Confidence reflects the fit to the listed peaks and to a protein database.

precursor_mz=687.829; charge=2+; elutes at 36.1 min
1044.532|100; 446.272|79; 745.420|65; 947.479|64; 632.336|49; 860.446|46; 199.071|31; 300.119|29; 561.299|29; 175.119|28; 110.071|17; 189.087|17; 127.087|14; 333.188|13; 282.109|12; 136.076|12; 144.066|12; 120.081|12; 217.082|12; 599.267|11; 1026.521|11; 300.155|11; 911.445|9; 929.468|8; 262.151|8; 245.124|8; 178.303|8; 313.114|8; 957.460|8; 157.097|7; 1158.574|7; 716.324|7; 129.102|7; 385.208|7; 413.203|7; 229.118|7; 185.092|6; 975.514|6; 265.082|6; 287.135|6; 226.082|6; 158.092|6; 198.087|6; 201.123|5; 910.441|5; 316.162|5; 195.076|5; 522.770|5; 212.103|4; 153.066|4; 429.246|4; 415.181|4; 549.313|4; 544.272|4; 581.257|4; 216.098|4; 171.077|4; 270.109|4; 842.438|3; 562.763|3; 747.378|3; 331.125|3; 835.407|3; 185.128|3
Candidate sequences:
1. DTNPSDLADLASR, confident
Theoretical neutral mass: 1373.6423 Da | Matched intensity: 81% | Bonds covered: 11 of 12 | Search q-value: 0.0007 | Protein's organism: Scylla paramamosain | Measured neutral mass: 1373.643 Da
Fragment assignments:
ion	m/z
y10	1044.53
y4	446.27
y7	745.42
y9	947.48
y6	632.34
y8	860.45
b2-H2O	199.07
int(PSD)	300.12
y5	561.30
y1	175.12
a2	189.09
y3	333.19
int(PSD-H2O)	282.11
b2	217.08
int(PSDLAD)	599.27
y10-H2O	1026.52
int(DLA)	300.16
y9-H2O	929.47
y2	262.15
y2-NH3	245.12
b3-H2O	313.11
int(PS-CO)	157.10
y11	1158.57
int(PSDL)	413.20
int(DL)	229.12
int(PS)	185.09
y1-NH3	158.09
int(TN-H2O)	198.09
int(DL-CO)	201.12
y3-NH3	316.16
y10++	522.77
int(NP)	212.10
y4-NH3	429.25
int(DLAD)	415.18
y5-NH3	544.27
int(TN)	216.10
y8-H2O	842.44
b3	331.13
int(LA)	185.13

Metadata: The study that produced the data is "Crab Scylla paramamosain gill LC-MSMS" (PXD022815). Sample source (organism): Scylla paramamosain. The peptides result from digestion with trypsin. MS2 spectra: HCD, acquired on Orbitrap Fusion Lumos.